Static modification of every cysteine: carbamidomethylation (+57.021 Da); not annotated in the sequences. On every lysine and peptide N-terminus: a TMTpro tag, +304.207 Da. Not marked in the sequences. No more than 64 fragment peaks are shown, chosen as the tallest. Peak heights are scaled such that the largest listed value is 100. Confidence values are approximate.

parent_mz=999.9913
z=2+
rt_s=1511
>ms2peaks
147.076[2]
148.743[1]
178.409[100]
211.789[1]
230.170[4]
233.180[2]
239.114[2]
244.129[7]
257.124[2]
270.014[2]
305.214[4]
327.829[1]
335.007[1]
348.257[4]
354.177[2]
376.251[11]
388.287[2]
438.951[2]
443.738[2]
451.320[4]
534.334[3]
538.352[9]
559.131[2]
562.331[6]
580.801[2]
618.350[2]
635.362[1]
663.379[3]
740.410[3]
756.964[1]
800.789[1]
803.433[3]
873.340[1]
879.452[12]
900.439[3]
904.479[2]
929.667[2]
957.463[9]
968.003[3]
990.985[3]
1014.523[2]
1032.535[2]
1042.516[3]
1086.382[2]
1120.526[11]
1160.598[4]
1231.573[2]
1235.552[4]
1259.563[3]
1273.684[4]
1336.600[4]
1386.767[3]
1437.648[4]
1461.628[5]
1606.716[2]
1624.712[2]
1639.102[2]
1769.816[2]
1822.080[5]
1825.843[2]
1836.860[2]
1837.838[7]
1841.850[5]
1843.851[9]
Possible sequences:
  AWTTDYGCSDSK 99%
Modified residues: only the fixed ones
Chemical formula: C74[13C]14H133N17[15N]4O29S
Precursor error: +1.5 ppm
Intensity explained: 36%
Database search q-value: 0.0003
Source protein: Prolyl endopeptidase (PREP, P48147)
Observed mass: 1997.968 Da
Cleavage: one end was not made by the enzyme
Stretches of unproven order: S9-D10
What each peak is:
m/z 305.214: intact tag
m/z 348.257: a1
m/z 376.251: b1
m/z 451.320: y1
m/z 534.334: a2
m/z 538.352: y2
m/z 562.331: b2
m/z 635.362: y3-H2O
m/z 663.379: b3
m/z 740.410: y4
m/z 879.452: b5
m/z 900.439: y5
m/z 957.463: y6
m/z 990.985: parent-H2O++
m/z 1014.523: a6
m/z 1042.516: b6
m/z 1120.526: y7
m/z 1231.573: a8
m/z 1235.552: y8
m/z 1259.563: b8
m/z 1336.600: y9
m/z 1437.648: y10
m/z 1461.628: b10

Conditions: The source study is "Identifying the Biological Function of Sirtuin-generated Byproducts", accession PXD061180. Sample species: Homo sapiens. Sample details: strain: HCT116; material: cell lysate; extract: soluble fraction after 48-58 °C heat gradient; multiplexed treatments: water control, O-acetyl-ADP-ribose, ADP-ribose, nicotinamide, NAD, AMP (1 mM each). Digestion of the proteins employed trypsin. The spectra come from Orbitrap Fusion Lumos, and fragmentation was by HCD.